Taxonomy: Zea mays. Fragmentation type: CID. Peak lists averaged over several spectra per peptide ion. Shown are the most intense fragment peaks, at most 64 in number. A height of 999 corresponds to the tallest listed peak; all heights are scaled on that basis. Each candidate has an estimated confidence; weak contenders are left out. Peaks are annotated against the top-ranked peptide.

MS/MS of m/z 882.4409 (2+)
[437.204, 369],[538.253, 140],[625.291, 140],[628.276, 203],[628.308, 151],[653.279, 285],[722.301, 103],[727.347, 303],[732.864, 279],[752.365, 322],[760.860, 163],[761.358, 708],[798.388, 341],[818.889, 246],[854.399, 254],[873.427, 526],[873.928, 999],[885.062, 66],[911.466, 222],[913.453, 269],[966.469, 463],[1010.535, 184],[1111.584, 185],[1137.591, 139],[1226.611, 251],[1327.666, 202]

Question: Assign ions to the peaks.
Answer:
628.276  y5
727.347  y6
798.388  y7
911.466  y8
1010.535  y9
1111.584  y10
1226.611  y11
1327.666  y12
732.864  y13²⁺
761.358  y14²⁺
437.204  b4
538.253  b5
653.279  b6
966.469  b9
760.860  b14²⁺
752.365  y14-H2O²⁺
625.291  a6
873.427  parent-H2O²⁺
873.928  parent-NH3²⁺

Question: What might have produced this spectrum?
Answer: LEGHTDTVIAVSC[+57.0215]HPK (0.99)

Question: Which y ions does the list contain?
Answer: y5, y6, y7, y8, y9, y10, y11, y12, y13 and y14.

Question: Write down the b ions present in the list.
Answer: b4, b5, b6, b9 and b14.

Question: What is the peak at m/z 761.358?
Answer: The ion at m/z 761.358 is y14²⁺, corresponding to the last 14 residues (GHTDTVIAVSCHPK), charge 2+.